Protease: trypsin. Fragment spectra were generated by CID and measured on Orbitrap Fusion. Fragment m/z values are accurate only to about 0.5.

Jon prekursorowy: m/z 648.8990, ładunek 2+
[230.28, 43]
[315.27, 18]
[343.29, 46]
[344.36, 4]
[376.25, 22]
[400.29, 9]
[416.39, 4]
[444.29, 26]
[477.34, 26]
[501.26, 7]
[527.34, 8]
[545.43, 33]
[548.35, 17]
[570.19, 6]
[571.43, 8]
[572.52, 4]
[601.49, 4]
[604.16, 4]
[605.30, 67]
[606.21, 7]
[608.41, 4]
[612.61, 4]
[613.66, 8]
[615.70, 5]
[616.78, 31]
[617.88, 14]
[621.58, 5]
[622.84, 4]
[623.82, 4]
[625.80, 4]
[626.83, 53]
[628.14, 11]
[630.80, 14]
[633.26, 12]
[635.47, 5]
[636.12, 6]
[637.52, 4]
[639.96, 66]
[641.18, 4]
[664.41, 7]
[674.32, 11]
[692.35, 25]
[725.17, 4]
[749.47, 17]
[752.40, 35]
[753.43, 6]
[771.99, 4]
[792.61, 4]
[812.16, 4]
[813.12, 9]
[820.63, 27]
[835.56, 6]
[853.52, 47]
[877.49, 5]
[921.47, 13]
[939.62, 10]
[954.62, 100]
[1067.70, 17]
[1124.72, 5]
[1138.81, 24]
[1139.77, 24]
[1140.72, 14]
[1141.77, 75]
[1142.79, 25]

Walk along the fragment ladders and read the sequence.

Precursor m/z 648.8990 at 2+ works out to 1295.783 Da neutral mass.

y ladder (C-terminus first), start = water + proton (19.018):
y1 376.25: +357.23 = K(+229.16)
y2 477.34: +101.09 = T
y3 548.35: +71.01 = A
y4 605.30: +56.95 = G
y5 752.40: +147.10 = F
y6 853.52: +101.12 = T
y7 954.62: +101.10 = T
MH+ minus the last y ion: 342.17 = L/I with the terminal +229.16

b ions read from the N-terminal end; the starting point is a proton (1.007):
b1 343.29: +342.28 = L/I with the terminal +229.16
b2 444.29: +101.00 = T
b3 545.43: +101.14 = T
b4 692.35: +146.92 = F
b5 749.47: +57.12 = G
b6 820.63: +71.16 = A
b7 921.47: +100.84 = T
Gap between the last b ion and the whole peptide (MH+, less water): 357.31 = K(+229.16)

[TMT6plex]-LTTFGATK[TMT6plex] matches; calculated mass 1295.785 Da. Caveat: nothing in these steps tells L from I.

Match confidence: 99%
Assignments: 954.62 (y7+) | 605.30 (y4+) | 639.96 (precursor-H2O++) | 853.52 (y6+) | 343.29 (b1+) | 752.40 (y5+) | 545.43 (b3+) | 820.63 (b6+) | 477.34 (y2+) | 444.29 (b2+) | 692.35 (b4+) | 376.25 (y1+) | 315.27 (a1+) | 749.47 (b5+) | 548.35 (y3+) | 921.47 (b7+) | 527.34 (b3-H2O+) | 664.41 (a4+) | 606.21 (y4+ M+1) | 753.43 (y5+ M+1) | 835.56 (y6-H2O+) | 416.39 (a2+)